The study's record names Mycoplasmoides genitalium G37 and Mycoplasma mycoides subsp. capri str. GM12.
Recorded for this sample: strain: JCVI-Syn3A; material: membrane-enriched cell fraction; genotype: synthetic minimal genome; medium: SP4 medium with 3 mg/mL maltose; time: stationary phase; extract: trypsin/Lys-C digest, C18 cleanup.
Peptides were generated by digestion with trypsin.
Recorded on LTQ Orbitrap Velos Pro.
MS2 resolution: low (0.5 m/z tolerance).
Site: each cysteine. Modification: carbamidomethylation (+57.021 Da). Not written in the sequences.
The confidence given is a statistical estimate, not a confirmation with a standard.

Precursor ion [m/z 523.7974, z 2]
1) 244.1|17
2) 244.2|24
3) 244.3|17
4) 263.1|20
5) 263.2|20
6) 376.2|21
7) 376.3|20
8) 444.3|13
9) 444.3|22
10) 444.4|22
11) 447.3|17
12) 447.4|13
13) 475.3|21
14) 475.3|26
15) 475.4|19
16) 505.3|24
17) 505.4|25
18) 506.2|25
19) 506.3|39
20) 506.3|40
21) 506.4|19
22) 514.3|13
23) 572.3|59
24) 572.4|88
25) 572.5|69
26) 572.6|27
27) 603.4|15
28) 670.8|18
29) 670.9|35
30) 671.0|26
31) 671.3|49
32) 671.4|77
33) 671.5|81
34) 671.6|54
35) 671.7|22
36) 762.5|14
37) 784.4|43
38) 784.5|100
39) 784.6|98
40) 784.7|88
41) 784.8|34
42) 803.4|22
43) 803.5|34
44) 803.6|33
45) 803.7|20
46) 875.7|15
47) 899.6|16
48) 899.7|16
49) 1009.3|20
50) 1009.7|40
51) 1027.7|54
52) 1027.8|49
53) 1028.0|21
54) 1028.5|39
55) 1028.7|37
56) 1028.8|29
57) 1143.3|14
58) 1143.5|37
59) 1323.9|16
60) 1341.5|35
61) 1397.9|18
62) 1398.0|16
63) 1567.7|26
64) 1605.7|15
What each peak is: y2 +PK = 244.2, y4 +SL = 444.4, y5 +Q = 572.4, y6 +V = 671.5, y7 +L = 784.5, y8 +D = 899.6, b2 +FD = 263.2, b3 +L = 376.2, b4 +V = 475.3, b5 +Q = 603.4, b7 +SL = 803.5, a4 = 447.3
Possible identities:
1. FDLVQSLPK (prob. 90%)
Modifications: none
Formula: C49H79N11O14
Calculated mass: 1045.5808 Da
Intensity explained: 22%
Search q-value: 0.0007
Stretches of unproven order: S6-L7, P8-K9